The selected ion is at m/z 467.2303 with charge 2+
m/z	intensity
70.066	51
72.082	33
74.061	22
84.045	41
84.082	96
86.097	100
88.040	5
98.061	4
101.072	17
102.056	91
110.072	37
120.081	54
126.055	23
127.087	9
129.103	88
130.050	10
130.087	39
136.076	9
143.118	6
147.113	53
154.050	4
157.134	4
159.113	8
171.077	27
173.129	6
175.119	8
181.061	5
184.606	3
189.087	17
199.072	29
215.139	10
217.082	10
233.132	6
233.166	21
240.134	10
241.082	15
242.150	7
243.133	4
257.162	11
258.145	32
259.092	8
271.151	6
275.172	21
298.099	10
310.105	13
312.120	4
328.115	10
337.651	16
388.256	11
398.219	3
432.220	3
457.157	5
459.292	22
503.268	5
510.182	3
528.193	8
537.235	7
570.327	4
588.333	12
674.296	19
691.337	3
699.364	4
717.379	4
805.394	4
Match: ESEEALQK (confidence 0.99)
Modifications: none
Formula: C38H64N10O17
Calculated monoisotopic mass: 932.4451 Da
Precursor mass error: +1.0 ppm
Intensity explained: 59%
Bonds covered: 6 of 7
Measured neutral mass: 932.446 Da
Peak annotations: 84.045 imm E-H2O, 84.082 imm K-NH3, 86.097 imm L/I, 101.072 imm Q, 102.056 a1, 129.103 y1-H2O, 130.087 y1-NH3, 147.113 y1, 189.087 a2, 199.072 b2-H2O, 217.082 b2, 257.162 y2-H2O, 258.145 y2-NH3, 275.172 y2, 328.115 b3-H2O, 388.256 y3, 457.157 b4-H2O, 459.292 y4, 528.193 b5-H2O, 570.327 y5-H2O, 588.333 y5, 699.364 y6-H2O, 717.379 y6

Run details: Sample source (organism): Mus musculus. The study asks how deficiency of insulin-degrading enzyme (IDE) affects protein homeostasis and the unfolded protein response in pancreatic beta cells. Islets from three IDE knockout and three wild-type non-obese diabetic (NOD) mice were compared by label-free proteomics, each sample injected three times. Sample conditions: strain: NOD; material: pancreatic islets. Peptides were generated by digestion with trypsin. The instrument in this experiment was timsTOF. Fragments with a clear isotope pattern were recalculated as singly charged ions.